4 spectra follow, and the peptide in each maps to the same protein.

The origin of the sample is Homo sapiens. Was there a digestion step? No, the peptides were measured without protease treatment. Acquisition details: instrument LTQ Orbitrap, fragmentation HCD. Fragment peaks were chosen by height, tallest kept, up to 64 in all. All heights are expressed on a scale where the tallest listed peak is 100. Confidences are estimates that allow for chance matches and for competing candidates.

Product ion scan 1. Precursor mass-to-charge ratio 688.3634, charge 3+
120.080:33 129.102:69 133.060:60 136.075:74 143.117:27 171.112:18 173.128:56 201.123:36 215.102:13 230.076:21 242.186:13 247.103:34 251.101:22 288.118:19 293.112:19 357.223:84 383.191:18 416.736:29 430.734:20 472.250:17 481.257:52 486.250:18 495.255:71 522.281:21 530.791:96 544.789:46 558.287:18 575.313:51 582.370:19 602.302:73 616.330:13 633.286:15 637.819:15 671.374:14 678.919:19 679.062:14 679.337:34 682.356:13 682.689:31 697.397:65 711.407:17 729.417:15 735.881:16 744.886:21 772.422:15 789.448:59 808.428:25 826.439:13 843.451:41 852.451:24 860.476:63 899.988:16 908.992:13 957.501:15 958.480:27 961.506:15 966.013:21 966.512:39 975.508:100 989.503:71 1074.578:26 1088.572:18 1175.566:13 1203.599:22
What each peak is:
133.060  y(1)
247.103  y(2)
575.313  y(5)
789.448  y(7)
975.508  y(9)
1074.578  y(10)
201.123  b(2)
357.223  b(3)
582.370  b(5)
697.397  b(6)
430.734  b(7)++
989.503  b(8)
495.255  b(8)++
1088.572  b(9)
544.789  b(9)++
1203.599  b(10)
602.302  b(10)++
637.819  b(11)++
744.886  b(13)++
852.451  b(15)++
908.992  b(16)++
966.013  b(17)++
230.076  y(2)-NH3
558.287  y(5)-NH3
671.374  y(6)-NH3
772.422  y(7)-NH3
957.501  y(9)-H2O
958.480  y(9)-NH3
486.250  b(8)-H2O++
679.337  b(12)-H2O++
735.881  b(13)-H2O++
899.988  b(16)-H2O++
173.128  a(2)
961.506  a(8)
682.356  prec-H2O+++
682.689  prec-NH3+++
215.102  int(VD)
242.186  int(LK)
288.118  int(DAT)
293.112  int(YE)
633.286  int(PKDYE)
136.075  imm Y
966.512  b(17)++ isotope
Ranking:
* SLRPKDYEVDATLKSLNN: very high, 99%

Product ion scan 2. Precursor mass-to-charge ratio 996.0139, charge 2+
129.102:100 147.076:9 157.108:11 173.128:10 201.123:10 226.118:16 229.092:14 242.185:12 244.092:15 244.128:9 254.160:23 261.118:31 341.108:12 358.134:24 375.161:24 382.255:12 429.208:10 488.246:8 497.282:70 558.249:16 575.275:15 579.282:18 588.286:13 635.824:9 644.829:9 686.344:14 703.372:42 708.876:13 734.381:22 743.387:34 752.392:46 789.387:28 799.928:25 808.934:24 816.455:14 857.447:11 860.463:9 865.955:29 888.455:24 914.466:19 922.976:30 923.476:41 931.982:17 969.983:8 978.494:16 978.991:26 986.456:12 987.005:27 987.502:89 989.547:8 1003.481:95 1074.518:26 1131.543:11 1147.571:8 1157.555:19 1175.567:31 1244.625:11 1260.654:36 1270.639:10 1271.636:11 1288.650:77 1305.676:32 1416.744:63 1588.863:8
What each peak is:
147.076  y(1)
261.118  y(2)
375.161  y(3)
488.246  y(4)
575.275  y(5)
703.372  y(6)
816.455  y(7)
254.160  b(2)
382.255  b(3)
497.282  b(4)
789.387  b(6)
888.455  b(7)
1003.481  b(8)
1074.518  b(9)
1175.567  b(10)
588.286  b(10)++
1288.650  b(11)
644.829  b(11)++
1416.744  b(12)
708.876  b(12)++
752.392  b(13)++
808.934  b(14)++
865.955  b(15)++
922.976  b(16)++
244.092  y(2)-NH3
358.134  y(3)-NH3
558.249  y(5)-NH3
686.344  y(6)-NH3
986.456  b(8)-NH3
1157.555  b(10)-H2O
579.282  b(10)-H2O++
1270.639  b(11)-H2O
635.824  b(11)-H2O++
743.387  b(13)-H2O++
799.928  b(14)-H2O++
857.447  b(15)-NH3++
914.466  b(16)-NH3++
860.463  a(7)
1147.571  a(10)
1260.654  a(11)
987.005  prec-H2O++
987.502  prec-NH3++
173.128  int(SL-CO)
201.123  int(SL)
229.092  int(NN)
242.185  int(LK)
244.128  int(KD)
429.208  int(SLNN)
923.476  b(16)++ isotope
1271.636  b(11)-H2O isotope
Ranking:
* RPKDYEVDATLKSLNNQ: very high, 99%

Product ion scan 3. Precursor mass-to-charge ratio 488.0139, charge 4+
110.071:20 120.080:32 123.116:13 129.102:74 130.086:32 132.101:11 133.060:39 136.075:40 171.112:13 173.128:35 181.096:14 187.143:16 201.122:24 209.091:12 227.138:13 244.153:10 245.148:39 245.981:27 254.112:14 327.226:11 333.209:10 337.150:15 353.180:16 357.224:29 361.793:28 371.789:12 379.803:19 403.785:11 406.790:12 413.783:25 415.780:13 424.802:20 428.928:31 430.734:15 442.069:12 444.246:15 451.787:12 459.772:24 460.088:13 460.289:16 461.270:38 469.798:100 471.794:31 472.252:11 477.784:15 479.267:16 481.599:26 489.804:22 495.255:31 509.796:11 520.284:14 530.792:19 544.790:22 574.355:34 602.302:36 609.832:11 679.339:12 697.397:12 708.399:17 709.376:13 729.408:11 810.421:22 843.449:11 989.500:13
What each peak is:
133.060  y(1)
461.270  y(4)
574.355  y(5)
201.122  b(2)
357.224  b(3)
697.397  b(6)
430.734  b(7)++
989.500  b(8)
495.255  b(8)++
544.790  b(9)++
602.302  b(10)++
444.246  y(4)-NH3
729.408  y(7)-NH3
472.252  y(9)-NH3++
679.339  b(12)-H2O++
173.128  a(2)
136.075  imm Y
Ranking:
* SLRPKDYEVDATLKSLN: very high, 99%

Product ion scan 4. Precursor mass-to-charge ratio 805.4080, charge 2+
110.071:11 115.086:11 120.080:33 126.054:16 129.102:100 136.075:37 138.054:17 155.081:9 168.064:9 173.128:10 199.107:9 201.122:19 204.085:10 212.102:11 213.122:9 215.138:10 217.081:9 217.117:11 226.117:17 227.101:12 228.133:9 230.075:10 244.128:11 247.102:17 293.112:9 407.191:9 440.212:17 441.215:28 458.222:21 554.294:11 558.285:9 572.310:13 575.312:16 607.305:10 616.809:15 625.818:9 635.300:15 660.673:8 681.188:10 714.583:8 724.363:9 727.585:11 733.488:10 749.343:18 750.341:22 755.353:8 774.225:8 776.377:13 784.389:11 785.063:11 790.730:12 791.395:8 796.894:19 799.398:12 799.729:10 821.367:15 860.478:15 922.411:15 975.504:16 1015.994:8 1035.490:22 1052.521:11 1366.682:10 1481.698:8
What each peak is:
247.102  y(2)
575.312  y(5)
860.478  y(8)
975.504  y(9)
1366.682  y(12)
1481.698  y(13)
244.128  b(2)
407.191  b(3)
635.300  b(5)
821.367  b(7)
922.411  b(8)
1035.490  b(9)
625.818  b(11)++
230.075  y(2)-NH3
558.285  y(5)-NH3
226.117  b(2)-H2O
227.101  b(2)-NH3
616.809  b(11)-H2O++
607.305  a(5)
796.894  prec-NH3++
136.075  imm Y
Ranking:
* KDYEVDATLKSLNN: very high, 99%

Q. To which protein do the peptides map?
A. Collagen alpha-2(I) chain (COL1A2, P08123).

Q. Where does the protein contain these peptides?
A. SLRPKDYEVDATLKSLN (1127-1143), SLRPKDYEVDATLKSLNN (1127-1144), RPKDYEVDATLKSLNNQ (1129-1145), KDYEVDATLKSLNN (1131-1144).

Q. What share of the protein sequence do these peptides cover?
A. The coverage comes to 19 of 1366 residues, or 1%.